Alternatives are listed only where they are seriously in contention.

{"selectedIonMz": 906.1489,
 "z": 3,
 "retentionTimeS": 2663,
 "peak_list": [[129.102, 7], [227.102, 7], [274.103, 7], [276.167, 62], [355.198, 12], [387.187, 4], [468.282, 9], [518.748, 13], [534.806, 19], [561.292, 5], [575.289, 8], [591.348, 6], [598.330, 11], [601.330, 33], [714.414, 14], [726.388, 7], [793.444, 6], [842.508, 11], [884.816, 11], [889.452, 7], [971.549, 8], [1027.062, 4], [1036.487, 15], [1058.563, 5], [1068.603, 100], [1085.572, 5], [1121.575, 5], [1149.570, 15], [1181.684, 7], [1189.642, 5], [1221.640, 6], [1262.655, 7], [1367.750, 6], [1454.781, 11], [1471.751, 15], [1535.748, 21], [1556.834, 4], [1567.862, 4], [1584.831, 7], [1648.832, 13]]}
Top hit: INRVDQYM(+15.99)ILSGEIPEKLPLDTR - 99%
Elemental formula: C119H198N32O38S
Calculated mass: 2715.4266 Da
Precursor error: -0.6 ppm
Explained intensity: 93%
Observed mass: 2715.425 Da
Order not fixed by the main ion series: I1-D5, G12-E13, P19-D21, T22-R23
Fragment annotation: y2 = 276.167, y5 = 601.330, y6 = 714.414, y7 = 842.508, y8 = 971.549, y9 = 1068.603, y9 2+ = 534.806, y10 = 1181.684, y10 2+ = 591.348, y12 = 1367.750, y13 = 1454.781, y14 = 1567.862, b5 = 598.330, b6 = 726.388, b7 = 889.452, b8 = 1036.487, b8 2+ = 518.748, b9 = 1149.570, b9 2+ = 575.289, b10 = 1262.655, b13 = 1535.748, b14 = 1648.832, b18 2+ = 1058.563, b9-CH4SO = 1085.572, b13-CH4SO = 1471.751, b14-CH4SO = 1584.831, a9 = 1121.575, parent-CH4SO 3+ = 884.816, internal PE = 227.102, internal SGE = 274.103, internal PEK = 355.198, internal LSGE = 387.187, internal IPEK = 468.282

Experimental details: Organism: Prevotella intermedia ATCC 25611 = DSM 20706. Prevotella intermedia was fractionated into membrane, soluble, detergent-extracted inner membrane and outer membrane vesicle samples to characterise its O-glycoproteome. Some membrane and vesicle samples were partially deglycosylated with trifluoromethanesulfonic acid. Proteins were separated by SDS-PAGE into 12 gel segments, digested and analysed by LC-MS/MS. Sample details: strain: ATCC 25611. Protease used: trypsin. Recorded on Orbitrap Fusion Lumos.